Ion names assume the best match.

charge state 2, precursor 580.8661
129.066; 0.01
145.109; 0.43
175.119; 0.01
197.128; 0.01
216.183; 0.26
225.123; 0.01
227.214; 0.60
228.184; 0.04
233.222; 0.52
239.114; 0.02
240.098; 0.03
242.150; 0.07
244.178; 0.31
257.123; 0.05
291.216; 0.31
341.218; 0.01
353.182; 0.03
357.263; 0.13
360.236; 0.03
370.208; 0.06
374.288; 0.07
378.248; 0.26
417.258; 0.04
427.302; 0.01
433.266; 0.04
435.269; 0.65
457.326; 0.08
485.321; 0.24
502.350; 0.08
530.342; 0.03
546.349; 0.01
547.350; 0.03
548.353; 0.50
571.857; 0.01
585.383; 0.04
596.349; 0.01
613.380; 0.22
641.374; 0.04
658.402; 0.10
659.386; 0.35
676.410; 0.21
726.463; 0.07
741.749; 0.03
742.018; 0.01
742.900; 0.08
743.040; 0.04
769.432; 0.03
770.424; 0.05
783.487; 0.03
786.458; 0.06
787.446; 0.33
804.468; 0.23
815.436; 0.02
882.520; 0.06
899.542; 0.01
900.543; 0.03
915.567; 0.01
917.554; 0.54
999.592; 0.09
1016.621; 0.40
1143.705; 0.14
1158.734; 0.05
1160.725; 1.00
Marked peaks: y1 +K[iTRAQ4plex] (291.216), y2 +S (378.248), y3 +G (435.269), y4 +L (548.353), y5 +Q (676.410), y6 +Q (804.468), y7 +L (917.554), b1 +[iTRAQ4plex]-V (244.178), b2 +L (357.263), b3 +Q (485.321), b4 +Q (613.380), b5 +L (726.463), b6 +G (783.487), y2-H2O (360.236), y3-H2O (417.258), y4-H2O (530.342), y5-H2O (658.402), y5-NH3 (659.386), y6-H2O (786.458), y6-NH3 (787.446), y7-H2O (899.542), b4-NH3 (596.349), a1 (216.183), a3 (457.326), a4 (585.383), p-H2O++ (571.857), p (1160.725), int. LQ (242.150), int. QQ (257.123), int. LQQ (370.208), tag ion (145.109)
First choice: [iTRAQ4plex]-VLQQLGSK[iTRAQ4plex]
ID confidence: 99%
Theoretical neutral mass: 1159.7168 Da; Precursor mass error: +0.7 ppm; Intensity explained: 72%; Backbone bonds with an ion: 7 of 7; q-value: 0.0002; Taxon: Neisseria gonorrhoeae; Precursor neutral mass: 1159.718 Da; Stretches of unproven order: none

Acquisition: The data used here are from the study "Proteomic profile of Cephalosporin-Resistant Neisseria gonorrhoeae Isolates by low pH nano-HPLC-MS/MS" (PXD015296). Biological source: Neisseria gonorrhoeae. Protease used: trypsin. MS used: Q Exactive.